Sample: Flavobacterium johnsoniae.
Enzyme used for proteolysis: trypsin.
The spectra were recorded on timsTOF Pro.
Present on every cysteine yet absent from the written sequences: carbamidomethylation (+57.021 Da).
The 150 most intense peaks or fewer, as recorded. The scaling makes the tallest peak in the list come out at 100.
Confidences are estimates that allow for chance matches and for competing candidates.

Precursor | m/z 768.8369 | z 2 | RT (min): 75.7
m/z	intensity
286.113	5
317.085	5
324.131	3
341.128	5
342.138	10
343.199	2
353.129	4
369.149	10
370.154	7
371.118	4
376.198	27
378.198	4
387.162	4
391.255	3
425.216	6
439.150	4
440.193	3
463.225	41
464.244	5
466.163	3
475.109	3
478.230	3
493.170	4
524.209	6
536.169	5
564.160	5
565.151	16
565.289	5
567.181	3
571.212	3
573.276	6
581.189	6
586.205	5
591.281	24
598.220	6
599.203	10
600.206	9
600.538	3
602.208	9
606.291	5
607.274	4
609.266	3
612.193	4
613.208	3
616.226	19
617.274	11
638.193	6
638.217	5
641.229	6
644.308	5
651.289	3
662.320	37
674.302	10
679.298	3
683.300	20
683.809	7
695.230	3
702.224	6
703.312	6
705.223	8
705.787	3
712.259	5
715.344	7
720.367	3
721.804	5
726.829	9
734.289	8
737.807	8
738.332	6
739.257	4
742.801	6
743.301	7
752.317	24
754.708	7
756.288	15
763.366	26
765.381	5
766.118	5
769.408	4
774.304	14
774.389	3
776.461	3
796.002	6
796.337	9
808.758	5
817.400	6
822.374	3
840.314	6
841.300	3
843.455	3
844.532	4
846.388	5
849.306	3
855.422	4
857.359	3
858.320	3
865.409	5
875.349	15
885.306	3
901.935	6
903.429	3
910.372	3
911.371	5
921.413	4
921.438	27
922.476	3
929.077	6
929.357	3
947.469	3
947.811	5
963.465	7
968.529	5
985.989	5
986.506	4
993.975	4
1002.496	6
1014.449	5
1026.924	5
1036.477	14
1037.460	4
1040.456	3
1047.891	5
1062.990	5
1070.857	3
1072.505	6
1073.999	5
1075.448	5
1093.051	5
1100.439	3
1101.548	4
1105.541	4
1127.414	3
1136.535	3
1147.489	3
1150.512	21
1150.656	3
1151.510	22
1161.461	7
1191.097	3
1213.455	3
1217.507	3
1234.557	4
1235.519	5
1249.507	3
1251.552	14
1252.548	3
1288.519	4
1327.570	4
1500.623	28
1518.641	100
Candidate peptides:
  GNNTNDGTTAQSSGGR - 99%
Modified residues: none | Chemical formula: C56H93N23O28 | Calculated mass: 1535.6560 Da | Error: +2.1 ppm | Explained intensity: 37% | Bond coverage: 10 of 15 | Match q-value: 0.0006 | Source protein: SusC-like TonB-dependent receptor (Fjoh_0403, A5FMY7) | Taxon: Flavobacterium johnsoniae | Precursor neutral mass: 1535.659 Da | Order not shown by the fragments: G1-N2, G7-T8, S13-R16
Peak labels: 463.23 (y5), 662.32 (y7), 376.20 (y4), 921.44 (y10), 763.37 (y8), 591.28 (y6), 1151.51 (y12 isotope), 1150.51 (y12), 683.30 (y14 2+), 616.23 (b6), 875.35 (b9), 756.29 (b8-H2O), 774.30 (b8), 1036.48 (y11), 1251.55 (y13), 617.27 (y13-H2O 2+), 369.15 (b4-H2O), 599.20 (b6-NH3), 674.30 (y14-H2O 2+), 1161.46 (b12), 573.28 (y6-H2O), 598.22 (b6-H2O), 644.31 (y7-H2O), 286.11 (b3), 1288.52 (b14-NH3), 387.16 (b4), 929.36 (b10-NH3), 1252.55 (y13 isotope), 903.43 (y10-H2O), 858.32 (b9-NH3)